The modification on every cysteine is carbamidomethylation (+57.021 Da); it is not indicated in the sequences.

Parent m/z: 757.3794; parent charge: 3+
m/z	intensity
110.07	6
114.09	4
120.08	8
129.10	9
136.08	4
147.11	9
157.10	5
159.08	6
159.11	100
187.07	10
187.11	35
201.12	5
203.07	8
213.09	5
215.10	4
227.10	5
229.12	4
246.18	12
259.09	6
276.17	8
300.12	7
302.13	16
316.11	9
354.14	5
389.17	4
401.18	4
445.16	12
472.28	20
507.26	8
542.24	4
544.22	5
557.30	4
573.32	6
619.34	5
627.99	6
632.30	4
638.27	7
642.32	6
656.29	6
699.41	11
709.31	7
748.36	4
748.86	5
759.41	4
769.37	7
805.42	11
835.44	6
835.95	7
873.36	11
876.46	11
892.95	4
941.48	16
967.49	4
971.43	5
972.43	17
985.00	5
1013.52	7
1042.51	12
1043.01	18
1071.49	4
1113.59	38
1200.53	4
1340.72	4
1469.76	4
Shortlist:
#1 SVDSPDSLENIPEKWTPEVK [very high, 99%]
Error: +2.2 ppm
Share of listed intensity explained: 63%
Bond coverage: 13 of 19
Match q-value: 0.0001
Residues the ladder does not order: S1-V2, S7-L8, N10-I11, P12-K14, P17-E18
Peak labels: 129.10 = y1-H2O; 147.11 = y1; 159.11 = a2; 187.11 = b2; 201.12 = int. SL; 203.07 = int. DS; 213.09 = int. PD; 215.10 = int. VD; 227.10 = int. PE; 229.12 = int. EV; 246.18 = y2; 300.12 = int. DSP; 302.13 = b3; 389.17 = b4; 472.28 = y4; 542.24 = int. PDSLE; 557.30 = y9++; 573.32 = y5; 642.32 = int. PEKWT; 656.29 = int. PDSLEN; 759.41 = y6; 835.44 = y14++; 835.95 = y14++ M+1; 892.95 = y15++; 941.48 = y16++; 985.00 = y17++; 1042.51 = y18++; 1043.01 = y18++ M+1; 1113.59 = y9; 1340.72 = y11; 1469.76 = y12

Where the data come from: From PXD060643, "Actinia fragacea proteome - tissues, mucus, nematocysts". Taxon: Actinia fragacea. Recorded for this sample: extract: SDT buffer protein extract, trypsin digest. The digesting enzyme was trypsin. Instrument: Q Exactive HF, HCD.